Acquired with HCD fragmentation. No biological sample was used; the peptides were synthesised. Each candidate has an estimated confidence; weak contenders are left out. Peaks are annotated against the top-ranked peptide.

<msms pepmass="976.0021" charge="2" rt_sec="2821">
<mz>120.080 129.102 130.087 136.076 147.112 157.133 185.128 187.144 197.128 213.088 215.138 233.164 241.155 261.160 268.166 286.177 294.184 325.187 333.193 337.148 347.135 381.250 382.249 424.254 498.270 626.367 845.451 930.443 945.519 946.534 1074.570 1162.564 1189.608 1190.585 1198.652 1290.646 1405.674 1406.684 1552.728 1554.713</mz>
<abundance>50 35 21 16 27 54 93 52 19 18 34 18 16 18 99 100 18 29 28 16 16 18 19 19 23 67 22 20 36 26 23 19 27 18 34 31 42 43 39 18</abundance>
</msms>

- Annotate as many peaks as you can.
  286.177 b3 | 268.166 b3-H2O | 185.128 b2 | 626.367 y5 | 157.133 a2 | 187.144 int(LT-CO) | 120.080 immonium F | 1406.684 y11 iso1 | 1405.674 y11 | 1552.728 y12 | 945.519 y7 | 129.102 y1-H2O | 215.138 int(LT) | 1290.646 y10 | 333.193 y2 | 1189.608 y9 | 147.112 y1 | 1074.570 y8 | 130.087 y1-NH3 | 197.128 int(PV) | 294.184 int(PPV) | 381.250 b4-H2O | 233.164 int(LF-CO) | 261.160 int(LF) | 136.076 immonium Y

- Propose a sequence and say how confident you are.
  ALTLFDTDEYRPPVWK
ID confidence: 0.99
Other possibilities: none in contention